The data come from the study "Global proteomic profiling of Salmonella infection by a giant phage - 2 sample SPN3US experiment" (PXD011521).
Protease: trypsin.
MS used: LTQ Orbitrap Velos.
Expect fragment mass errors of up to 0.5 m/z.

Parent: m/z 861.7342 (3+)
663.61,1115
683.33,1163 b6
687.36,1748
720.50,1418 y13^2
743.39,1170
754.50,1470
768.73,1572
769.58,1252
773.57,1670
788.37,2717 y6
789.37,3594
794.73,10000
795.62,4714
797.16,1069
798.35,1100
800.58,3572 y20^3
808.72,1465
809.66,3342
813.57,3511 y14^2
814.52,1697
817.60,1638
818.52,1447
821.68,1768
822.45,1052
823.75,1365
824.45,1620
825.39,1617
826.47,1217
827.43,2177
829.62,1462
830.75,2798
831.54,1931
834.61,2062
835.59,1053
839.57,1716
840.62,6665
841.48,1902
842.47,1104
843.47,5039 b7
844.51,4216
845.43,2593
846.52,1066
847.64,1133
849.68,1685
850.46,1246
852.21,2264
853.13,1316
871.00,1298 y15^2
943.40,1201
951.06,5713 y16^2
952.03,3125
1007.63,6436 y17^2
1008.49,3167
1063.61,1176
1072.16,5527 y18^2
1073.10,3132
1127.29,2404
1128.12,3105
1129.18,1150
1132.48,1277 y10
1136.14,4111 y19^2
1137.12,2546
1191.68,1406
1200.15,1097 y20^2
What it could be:
  LAQQELC[Carbamidomethyl]DWHGLGTSVM[Oxidation]EISHR, 0.99
Modified residues: carbamidomethylation on C7 and oxidation on M17; Molecular formula: C109H171N33O36S2; Calculated mass: 2582.2006 Da; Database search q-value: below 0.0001; Order taken from the database: L1-A2, H10-L12, G13-V16, M17-R22